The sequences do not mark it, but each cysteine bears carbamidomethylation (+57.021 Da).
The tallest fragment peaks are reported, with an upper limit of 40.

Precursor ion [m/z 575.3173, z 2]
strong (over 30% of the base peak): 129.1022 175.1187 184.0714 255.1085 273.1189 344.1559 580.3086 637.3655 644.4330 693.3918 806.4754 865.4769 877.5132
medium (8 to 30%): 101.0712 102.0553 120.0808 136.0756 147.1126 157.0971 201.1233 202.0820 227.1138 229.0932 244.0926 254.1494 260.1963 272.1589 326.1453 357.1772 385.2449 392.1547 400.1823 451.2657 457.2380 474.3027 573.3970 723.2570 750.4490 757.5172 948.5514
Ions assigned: 175.1187 = y1 +R | 451.2657 = y3 +YL | 580.3086 = y4 +E | 693.3918 = y5 +L | 806.4754 = y6 +I | 877.5132 = y7 +A | 948.5514 = y8 +A | 202.0820 = b2 +(+43.01)-GT | 273.1189 = b3 +A | 344.1559 = b4 +A | 457.2380 = b5 +I | 184.0714 = b2-H2O | 255.1085 = b3-H2O | 326.1453 = b4-H2O | 102.0553 = imm(E) | 136.0756 = imm(Y)
Peptide call: (+43.01)-GTAAILEYLR
Estimated confidence: 0.99
Formula: C51H84N14O16 | Calculated mass: 1148.6190 Da | Order not fixed by the main ion series: G1-T2, Y8-L9

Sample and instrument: The sample material stems from Homo sapiens. The sample: material: cell line; strain: KURAMOCHI. Digestion: trypsin. The spectra were recorded with HCD fragmentation.